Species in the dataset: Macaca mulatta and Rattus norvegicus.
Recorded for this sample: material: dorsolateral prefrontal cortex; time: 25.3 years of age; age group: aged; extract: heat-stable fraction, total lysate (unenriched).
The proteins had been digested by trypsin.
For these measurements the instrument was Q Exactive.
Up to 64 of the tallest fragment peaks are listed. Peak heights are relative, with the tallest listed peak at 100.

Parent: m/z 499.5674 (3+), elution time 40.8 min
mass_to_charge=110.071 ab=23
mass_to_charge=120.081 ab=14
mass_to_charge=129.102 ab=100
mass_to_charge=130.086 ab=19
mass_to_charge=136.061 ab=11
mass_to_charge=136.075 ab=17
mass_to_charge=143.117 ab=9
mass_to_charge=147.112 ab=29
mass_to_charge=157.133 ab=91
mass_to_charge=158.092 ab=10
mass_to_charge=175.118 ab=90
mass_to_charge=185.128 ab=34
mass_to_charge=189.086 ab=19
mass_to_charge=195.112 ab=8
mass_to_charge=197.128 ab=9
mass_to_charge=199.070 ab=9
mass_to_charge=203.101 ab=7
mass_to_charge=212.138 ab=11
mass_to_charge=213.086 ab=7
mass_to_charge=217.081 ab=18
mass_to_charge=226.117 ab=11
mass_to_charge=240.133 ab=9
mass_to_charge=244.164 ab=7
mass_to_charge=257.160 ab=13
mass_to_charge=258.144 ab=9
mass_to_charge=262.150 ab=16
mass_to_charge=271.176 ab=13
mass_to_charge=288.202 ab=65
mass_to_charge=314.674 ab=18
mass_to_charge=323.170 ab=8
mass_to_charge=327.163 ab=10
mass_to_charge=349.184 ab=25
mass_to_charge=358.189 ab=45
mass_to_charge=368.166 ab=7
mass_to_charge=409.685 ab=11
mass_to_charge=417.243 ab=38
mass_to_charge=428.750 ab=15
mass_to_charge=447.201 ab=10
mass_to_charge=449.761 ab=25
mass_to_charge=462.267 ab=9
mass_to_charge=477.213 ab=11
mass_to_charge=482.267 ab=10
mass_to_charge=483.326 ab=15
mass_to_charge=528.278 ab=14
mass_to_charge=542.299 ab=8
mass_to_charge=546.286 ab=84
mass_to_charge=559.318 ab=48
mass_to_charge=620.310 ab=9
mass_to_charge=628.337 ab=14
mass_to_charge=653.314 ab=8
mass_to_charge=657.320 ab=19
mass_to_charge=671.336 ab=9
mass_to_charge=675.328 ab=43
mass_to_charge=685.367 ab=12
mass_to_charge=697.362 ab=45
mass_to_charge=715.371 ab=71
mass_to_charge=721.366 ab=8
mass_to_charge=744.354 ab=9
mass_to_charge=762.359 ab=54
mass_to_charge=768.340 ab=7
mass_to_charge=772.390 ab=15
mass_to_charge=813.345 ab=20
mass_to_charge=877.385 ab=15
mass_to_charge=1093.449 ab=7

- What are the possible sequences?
  KM[+15.9949]KDTDSEEEIR (confidence 99%)

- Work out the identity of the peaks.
  y1 = 175.118, y2 = 288.202, y3 = 417.243, y4 = 546.286, y5 = 675.328, y6 = 762.359, y7 = 877.385, y9 = 1093.449, b5 = 620.310, b6^2 = 368.166, y1-NH3 = 158.092, y2-NH3 = 271.176, y4-H2O = 528.278, y5-H2O = 657.320, y6-H2O = 744.354, b2-CH4SO = 212.138, b6-CH4SO = 671.336

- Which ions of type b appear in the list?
  b5 and b6.

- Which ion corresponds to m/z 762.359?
  Identity of m/z 762.359: y6 - the last 6 residues (SEEEIR), charge 1+.

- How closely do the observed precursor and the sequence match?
  Calculated m/z 499.5681 implies an error of -1.4 ppm.